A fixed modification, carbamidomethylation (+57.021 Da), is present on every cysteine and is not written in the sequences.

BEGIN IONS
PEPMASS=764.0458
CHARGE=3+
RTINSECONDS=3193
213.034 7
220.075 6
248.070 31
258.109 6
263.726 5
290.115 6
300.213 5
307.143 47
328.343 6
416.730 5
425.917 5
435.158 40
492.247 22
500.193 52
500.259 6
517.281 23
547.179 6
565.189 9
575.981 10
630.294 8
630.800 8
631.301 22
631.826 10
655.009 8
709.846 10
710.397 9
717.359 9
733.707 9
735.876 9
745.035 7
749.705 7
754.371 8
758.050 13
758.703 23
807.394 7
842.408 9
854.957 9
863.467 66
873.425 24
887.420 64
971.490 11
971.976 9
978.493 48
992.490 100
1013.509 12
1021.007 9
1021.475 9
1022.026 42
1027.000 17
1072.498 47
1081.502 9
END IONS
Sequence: SCTTDVRPISGSRPVCPLCK (99%)
Formula: C93H160N30O31S3; Calculated mass: 2289.1028 Da; Matched intensity: 59%; Cleavages seen: 10 of 19; Measured neutral mass: 2289.116 Da; Stretches of unproven order: S1-C2, T4-D5, V6-R7, P8-S12, P14-V15, P17-L18
Marked peaks: y2 307.143 | y4 517.281 | y7 873.425 | y13²⁺ 735.876 | y15²⁺ 863.467 | y17²⁺ 971.490 | y18²⁺ 1022.026 | b2 248.070 | b5 565.189 | b12²⁺ 631.301 | b15²⁺ 807.394 | b16²⁺ 887.420 | b18²⁺ 992.490 | b19²⁺ 1072.498 | y2-NH3 290.115 | y4-NH3 500.259 | y15-NH3²⁺ 854.957 | y18-NH3²⁺ 1013.509 | b5-H2O 547.179 | a2 220.075 | precursor-H2O³⁺ 758.050

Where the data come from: The sample was obtained from Homo sapiens. The sample: run type: fraction series; material: cell lysate tryptic digest; method: 2D SCX-RP UHPLC-MS/MS, long gradients; fraction: SCX 500 mM salt step. Enzymatic digestion was performed using trypsin. Peptide fragmentation: HCD.